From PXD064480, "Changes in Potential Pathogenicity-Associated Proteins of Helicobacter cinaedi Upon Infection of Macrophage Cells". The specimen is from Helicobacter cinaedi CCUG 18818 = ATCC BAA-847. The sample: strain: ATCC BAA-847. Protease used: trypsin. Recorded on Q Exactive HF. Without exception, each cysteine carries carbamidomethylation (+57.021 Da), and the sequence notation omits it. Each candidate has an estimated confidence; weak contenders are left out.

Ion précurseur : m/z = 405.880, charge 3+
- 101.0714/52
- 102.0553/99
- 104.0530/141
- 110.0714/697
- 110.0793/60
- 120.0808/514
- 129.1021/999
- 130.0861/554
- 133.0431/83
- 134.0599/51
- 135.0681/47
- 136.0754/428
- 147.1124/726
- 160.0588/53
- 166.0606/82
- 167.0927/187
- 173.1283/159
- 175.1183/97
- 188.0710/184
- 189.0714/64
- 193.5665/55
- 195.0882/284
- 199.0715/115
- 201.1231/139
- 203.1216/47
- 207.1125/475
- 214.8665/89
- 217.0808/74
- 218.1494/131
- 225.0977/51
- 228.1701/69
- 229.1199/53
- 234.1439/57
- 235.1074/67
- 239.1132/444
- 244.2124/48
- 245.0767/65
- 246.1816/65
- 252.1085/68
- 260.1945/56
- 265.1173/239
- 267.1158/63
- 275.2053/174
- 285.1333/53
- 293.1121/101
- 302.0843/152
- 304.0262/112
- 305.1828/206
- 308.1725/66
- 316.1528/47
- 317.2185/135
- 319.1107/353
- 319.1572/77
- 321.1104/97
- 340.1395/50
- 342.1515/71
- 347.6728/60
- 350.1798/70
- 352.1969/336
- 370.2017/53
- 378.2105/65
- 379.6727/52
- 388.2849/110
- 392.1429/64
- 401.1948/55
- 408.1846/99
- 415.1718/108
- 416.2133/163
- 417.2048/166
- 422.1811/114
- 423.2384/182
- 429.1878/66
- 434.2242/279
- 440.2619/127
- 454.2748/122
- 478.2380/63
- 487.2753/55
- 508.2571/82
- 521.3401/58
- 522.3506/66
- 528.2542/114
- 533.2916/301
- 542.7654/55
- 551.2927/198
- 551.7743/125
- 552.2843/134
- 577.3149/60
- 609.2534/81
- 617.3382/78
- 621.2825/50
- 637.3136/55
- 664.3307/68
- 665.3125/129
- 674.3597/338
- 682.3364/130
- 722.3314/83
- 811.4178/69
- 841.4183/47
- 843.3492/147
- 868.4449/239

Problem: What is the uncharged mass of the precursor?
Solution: Subtract 1.00728 from the m/z and multiply the result by 3: 1214.618 Da.

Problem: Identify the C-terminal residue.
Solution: K, that is, lysine.

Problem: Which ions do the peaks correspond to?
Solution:
- y1 +K, 147.1124
- y2 +I, 260.1945
- y3 +G, 317.2185
- y4 +H, 454.2748
- y5 +Y, 617.3382
- y6 +G, 674.3597
- y7 +H, 811.4178
- y8 +G, 868.4449
- y9²⁺ +F, 508.2571
- y10²⁺ +S, 551.7743
- b2 +IS, 201.1231
- y1-H2O, 129.1021
- y1-NH3, 130.0861
- y10-H2O²⁺, 542.7654
- a2, 173.1283
- GHG internal, 252.1085
- HGI internal, 308.1725
- GHGY internal, 415.1718
- SFGH internal, 429.1878
- H immonium, 110.0714
- F immonium, 120.0808
- Y immonium, 136.0754

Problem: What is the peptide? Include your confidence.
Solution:
  ISFGHGYHGIK (0.99)
Likely also present: THIAQMVESAK, charge 3, m/z 405.54; its peaks: y2 218.1494, b2 239.1132, y3 305.1828, b3 352.1969, y4 434.2242, y5 533.2916, b5 551.2927, y6 664.3307, b6 682.3364